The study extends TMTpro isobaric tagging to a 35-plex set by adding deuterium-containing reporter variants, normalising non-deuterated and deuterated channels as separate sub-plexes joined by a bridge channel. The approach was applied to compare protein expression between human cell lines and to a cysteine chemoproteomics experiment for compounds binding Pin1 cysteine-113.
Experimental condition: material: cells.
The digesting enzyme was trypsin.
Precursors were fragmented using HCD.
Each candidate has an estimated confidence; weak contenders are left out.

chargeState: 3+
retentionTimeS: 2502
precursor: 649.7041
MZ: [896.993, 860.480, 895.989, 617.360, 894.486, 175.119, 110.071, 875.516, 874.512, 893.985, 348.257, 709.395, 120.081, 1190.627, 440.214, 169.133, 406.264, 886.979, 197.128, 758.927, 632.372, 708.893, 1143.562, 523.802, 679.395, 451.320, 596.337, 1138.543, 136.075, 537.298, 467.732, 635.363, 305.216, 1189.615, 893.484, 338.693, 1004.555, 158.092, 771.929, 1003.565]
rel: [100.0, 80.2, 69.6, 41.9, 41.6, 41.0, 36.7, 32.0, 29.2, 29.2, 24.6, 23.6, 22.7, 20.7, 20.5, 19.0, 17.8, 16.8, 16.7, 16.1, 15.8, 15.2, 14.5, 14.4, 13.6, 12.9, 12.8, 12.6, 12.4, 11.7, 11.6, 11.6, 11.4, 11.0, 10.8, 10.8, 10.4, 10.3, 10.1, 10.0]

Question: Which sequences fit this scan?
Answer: [TMTpro]-TPVRGEEPVFVVTGR - very high, 99%

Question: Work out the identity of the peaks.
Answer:
120.08 → imm(F)
158.09 → y1-NH3+
175.12 → y1+
305.22 → whole tag
406.26 → b1+
537.30 → b7++
635.36 → b9++
708.89 → b10++
709.40 → b10++ isotope
874.51 → y8+
875.52 → y8+ isotope
1003.57 → y9+
1189.62 → y11+

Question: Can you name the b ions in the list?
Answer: b1, b7, b9 and b10.